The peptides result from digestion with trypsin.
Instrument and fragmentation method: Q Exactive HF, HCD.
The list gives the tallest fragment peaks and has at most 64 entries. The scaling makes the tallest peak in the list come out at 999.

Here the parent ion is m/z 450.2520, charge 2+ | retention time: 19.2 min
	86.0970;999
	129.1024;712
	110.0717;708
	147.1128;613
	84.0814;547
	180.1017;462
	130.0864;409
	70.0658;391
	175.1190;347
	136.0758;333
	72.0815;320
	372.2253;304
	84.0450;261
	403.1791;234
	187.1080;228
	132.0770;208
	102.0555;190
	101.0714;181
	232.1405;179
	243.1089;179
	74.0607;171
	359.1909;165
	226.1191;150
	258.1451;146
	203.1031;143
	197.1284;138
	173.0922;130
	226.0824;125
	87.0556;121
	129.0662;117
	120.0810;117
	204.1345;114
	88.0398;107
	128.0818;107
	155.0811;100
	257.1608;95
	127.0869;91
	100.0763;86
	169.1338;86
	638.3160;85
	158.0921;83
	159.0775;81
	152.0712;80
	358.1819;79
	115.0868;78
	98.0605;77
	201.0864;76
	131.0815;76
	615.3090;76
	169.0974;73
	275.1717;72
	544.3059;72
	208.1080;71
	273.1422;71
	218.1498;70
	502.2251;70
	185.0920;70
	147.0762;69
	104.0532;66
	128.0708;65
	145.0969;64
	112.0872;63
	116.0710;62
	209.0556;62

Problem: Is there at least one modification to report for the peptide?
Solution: No modification to report.

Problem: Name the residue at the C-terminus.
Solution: Lysine (K)

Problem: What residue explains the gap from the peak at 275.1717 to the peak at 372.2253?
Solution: The interval measures 97.0536 and matches proline (P), residue mass 97.0528.

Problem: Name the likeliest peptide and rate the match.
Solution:
1. NQLATPQK | very strong

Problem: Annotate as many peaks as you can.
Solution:
147.1128  y1
275.1717  y2
372.2253  y3
544.3059  y5
243.1089  b2
129.1024  y1-18
130.0864  y1-17
257.1608  y2-18
258.1451  y2-17
226.0824  b2-17
87.0556  a1
70.0658  P immonium
74.0607  T immonium
84.0450  Q-17 immonium
84.0814  K-17 immonium
86.0970  L/I immonium
101.0714  Q immonium